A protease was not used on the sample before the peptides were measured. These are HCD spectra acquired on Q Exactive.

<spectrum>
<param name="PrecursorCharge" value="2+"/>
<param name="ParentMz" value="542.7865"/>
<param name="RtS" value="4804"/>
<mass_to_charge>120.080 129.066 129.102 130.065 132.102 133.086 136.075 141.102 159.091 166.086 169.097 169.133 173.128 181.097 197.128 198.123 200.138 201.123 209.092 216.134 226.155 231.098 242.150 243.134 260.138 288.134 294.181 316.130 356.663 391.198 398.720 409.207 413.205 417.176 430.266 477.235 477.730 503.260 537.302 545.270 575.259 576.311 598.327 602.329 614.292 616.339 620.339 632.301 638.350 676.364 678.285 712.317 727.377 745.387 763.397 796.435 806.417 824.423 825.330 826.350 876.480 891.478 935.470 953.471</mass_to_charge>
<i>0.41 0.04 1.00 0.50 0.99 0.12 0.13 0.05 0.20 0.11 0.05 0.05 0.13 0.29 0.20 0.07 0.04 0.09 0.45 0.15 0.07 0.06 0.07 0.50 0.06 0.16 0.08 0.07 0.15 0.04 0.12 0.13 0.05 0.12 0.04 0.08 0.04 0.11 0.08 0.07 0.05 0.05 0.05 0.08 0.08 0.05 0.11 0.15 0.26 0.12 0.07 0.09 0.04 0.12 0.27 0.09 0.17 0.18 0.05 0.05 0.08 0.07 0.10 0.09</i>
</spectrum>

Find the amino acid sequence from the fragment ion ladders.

Taking the precursor at m/z 542.7865 with its charge of 2+, we get a neutral mass of 1083.558 Da.

y ladder as read from the C-terminus, with water plus a proton (19.018) as the base:
y1 132.102: +113.084 = L/I
y 676.364: +544.262 = an unread stretch
y 763.397: +87.033 = S
y 876.480: +113.083 = L/I
Gap from the last y ion to MH+: 208.09 = maybe A + H; order not shown

b series read N-terminus first; origin at a proton (1.007):
b2 209.092: +208.085 = maybe A + H; order not shown
b4 409.207: +200.115 = maybe L/I + S, or T + V; order not shown
b5 537.302: +128.095 = K
b6 638.350: +101.048 = T
b7 824.423: +186.073 = W
b8 953.471: +129.048 = E
Delta mass, final b ion to full peptide (MH+ minus water): 113.08 = L/I

What the steps support is [208.085 Da]LSKTWEL; they leave the rest open. L = Leu or Ile.

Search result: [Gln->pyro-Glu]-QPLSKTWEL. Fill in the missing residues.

[Gln->pyro-Glu]-QP accounts for the 208.085 gap (calc. 208.085).
Whole peptide: calculated 1083.560 Da, measured 1083.558.

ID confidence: near certain, 99%
Peak labels:
132.102  y1
676.364  y5
763.397  y6
876.480  y7
209.092  b2
409.207  b4
537.302  b5
638.350  b6
824.423  b7
953.471  b8
477.235  b8²⁺
243.134  y2-H2O
745.387  y6-H2O
391.198  b4-H2O
620.339  b6-H2O
806.417  b7-H2O
181.097  a2
294.181  a3
796.435  a7
173.128  int(LS-CO)
198.123  int(SK-H2O)
201.123  int(LS)
216.134  int(SK)
260.138  int(TW-CO)
288.134  int(TW)
316.130  int(WE)
417.176  int(TWE)
430.266  int(LSKT)
503.260  int(SKTW)
545.270  int(KTWE)
159.091  W immonium